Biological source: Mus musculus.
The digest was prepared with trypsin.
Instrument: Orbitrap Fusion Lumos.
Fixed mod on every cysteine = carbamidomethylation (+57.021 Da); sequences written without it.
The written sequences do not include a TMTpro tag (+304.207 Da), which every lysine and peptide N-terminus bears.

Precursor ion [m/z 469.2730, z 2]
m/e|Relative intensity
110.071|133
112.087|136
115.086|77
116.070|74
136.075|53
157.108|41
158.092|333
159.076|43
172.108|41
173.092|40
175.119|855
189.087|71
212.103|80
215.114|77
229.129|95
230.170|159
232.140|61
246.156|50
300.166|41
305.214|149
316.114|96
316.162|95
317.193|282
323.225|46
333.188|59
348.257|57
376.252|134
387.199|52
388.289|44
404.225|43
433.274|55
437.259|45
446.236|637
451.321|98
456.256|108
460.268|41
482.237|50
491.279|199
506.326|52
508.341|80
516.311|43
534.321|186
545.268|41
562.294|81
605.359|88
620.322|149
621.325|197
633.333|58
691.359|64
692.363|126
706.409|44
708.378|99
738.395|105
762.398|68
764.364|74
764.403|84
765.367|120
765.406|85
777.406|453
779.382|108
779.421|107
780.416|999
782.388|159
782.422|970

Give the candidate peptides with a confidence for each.
AGTATGR
Confidence in the match: 0.99

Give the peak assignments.
175.12,y1
232.14,y2
333.19,y3
404.23,y4
562.29,y6
376.25,b1
433.27,b2
534.32,b3
605.36,b4
706.41,b5
157.11,y1-H2O
158.09,y1-NH3
215.11,y2-NH3
316.16,y3-NH3
387.20,y4-NH3
545.27,y6-NH3
516.31,b3-H2O
348.26,a1
506.33,a3
460.27,precursor-H2O²⁺
112.09,imm. R-NH3
305.21,cleaved tag

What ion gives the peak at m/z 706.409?
The peak at m/z 706.409 is the ion b5, which here means the first 5 residues (AGTAT), charge 1+.